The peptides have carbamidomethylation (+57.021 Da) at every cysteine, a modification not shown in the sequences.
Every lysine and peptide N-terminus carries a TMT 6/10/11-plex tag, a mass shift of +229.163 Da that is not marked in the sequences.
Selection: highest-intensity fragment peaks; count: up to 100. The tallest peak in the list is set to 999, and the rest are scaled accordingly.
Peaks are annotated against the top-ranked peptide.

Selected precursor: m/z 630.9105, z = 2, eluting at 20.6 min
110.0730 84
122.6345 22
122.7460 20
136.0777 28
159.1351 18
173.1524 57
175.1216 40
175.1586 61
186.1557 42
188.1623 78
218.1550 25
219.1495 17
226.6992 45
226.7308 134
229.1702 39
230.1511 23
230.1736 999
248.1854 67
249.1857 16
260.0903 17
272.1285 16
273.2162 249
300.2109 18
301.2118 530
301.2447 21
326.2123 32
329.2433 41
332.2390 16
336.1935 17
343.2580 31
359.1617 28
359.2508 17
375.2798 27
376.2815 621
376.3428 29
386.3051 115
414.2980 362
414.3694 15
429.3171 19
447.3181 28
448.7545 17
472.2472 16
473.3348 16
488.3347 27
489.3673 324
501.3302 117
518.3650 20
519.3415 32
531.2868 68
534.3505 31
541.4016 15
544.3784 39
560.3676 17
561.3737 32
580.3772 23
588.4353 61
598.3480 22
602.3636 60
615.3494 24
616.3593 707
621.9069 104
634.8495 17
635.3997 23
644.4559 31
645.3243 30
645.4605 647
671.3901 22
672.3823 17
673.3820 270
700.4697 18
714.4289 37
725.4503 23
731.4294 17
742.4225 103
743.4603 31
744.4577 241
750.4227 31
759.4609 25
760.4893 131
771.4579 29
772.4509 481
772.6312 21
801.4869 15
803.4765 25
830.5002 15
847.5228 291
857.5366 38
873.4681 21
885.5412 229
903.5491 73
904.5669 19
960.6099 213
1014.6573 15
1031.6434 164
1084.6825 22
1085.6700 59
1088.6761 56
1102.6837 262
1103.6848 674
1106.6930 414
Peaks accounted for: {"376.28": "y1", "489.37": "y2", "588.44": "y3", "645.46": "y4", "760.49": "y5", "847.52": "y6", "960.61": "y7", "301.21": "b1", "414.30": "b2", "501.33": "b3", "616.36": "b4", "673.38": "b5", "772.45": "b6", "885.54": "b7", "359.25": "y1-NH3", "743.46": "y5-NH3", "830.50": "y6-NH3", "598.35": "b4-H2O", "273.22": "a1", "386.31": "a2", "473.33": "a3", "744.46": "a6", "857.54": "a7", "621.91": "precursor-H2O++", "260.09": "int(SDG)", "272.13": "int(DGV)", "359.16": "int(SDGV)", "230.17": "intact tag"}
Proposed sequence: ALSDGVIK
Estimated confidence: almost certain, 99%
Chemical formula: C51[13C]8H103N11[15N]2O16
Share of listed intensity explained: 64%
Bond coverage: 7 of 7
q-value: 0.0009
Neutral mass: 1259.806 Da
Order taken from the database: none
Apparently also in the isolation window: LAPCAMAAQDTSAK, charge 3, m/z 631.68; its peaks: y2 447.32, y3 534.35, y4 635.40, b4 671.39, b5 742.42, y5 750.42, b6 873.47

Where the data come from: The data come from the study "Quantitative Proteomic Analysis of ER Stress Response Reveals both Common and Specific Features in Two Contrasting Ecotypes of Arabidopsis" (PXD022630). The material is from Arabidopsis thaliana. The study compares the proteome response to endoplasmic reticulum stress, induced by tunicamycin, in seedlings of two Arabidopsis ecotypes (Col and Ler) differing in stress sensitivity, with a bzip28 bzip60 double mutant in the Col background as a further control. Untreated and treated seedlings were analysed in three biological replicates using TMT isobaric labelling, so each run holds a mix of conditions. Sample conditions: material: whole seedlings. Digest: trypsin. Precursors were fragmented using HCD; instrument: Q Exactive.